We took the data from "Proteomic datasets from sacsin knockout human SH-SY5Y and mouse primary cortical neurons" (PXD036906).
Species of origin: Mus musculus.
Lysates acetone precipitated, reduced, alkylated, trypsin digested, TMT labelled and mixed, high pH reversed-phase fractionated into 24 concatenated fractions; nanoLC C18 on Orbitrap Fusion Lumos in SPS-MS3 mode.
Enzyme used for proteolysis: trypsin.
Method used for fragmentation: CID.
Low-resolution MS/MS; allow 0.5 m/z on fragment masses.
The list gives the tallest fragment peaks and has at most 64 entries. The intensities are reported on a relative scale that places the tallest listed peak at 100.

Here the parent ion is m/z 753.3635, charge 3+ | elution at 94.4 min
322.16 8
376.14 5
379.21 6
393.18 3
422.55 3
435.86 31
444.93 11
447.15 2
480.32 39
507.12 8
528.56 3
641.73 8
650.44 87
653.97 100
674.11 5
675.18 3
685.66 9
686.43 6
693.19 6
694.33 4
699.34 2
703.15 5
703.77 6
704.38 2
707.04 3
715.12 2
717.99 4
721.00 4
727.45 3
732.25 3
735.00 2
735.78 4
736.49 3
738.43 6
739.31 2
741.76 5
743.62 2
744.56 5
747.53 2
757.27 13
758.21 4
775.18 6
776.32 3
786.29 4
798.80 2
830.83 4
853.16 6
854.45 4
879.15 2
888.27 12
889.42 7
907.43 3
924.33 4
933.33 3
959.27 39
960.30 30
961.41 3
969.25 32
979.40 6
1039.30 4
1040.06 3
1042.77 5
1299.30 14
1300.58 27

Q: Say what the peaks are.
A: y4 at 507.12, y5 at 693.19, y6 at 853.16, y8 at 1039.30, y10 at 1299.30, y10++ at 650.44, y11++ at 685.66, b4 at 674.11, b5 at 775.18, b6 at 888.27, b7 at 959.27, b7++ at 480.32, b8++ at 528.56, b11++ at 703.15, b14++ at 933.33, b15++ at 969.25, b5-H2O at 757.27, b5-H2O isotope at 758.21, b5 isotope at 776.32, b6 isotope at 889.42, b7 isotope at 960.30

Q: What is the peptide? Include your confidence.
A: [TMT6plex]-DDTLTLAPYDAC[Carbamidomethyl]WNAFR
Confidence: very strong, 99%

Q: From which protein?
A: Translation initiation factor eIF2B subunit gamma (Eif2b3, B1AUN2), residues 270 to 286.

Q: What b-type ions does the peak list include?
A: b4, b5, b6, b7, b8, b11, b14 and b15.

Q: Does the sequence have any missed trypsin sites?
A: It has none.

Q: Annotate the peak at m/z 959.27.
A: m/z 959.27 represents b7, namely the first 7 residues (DDTLTLA), charge 1+.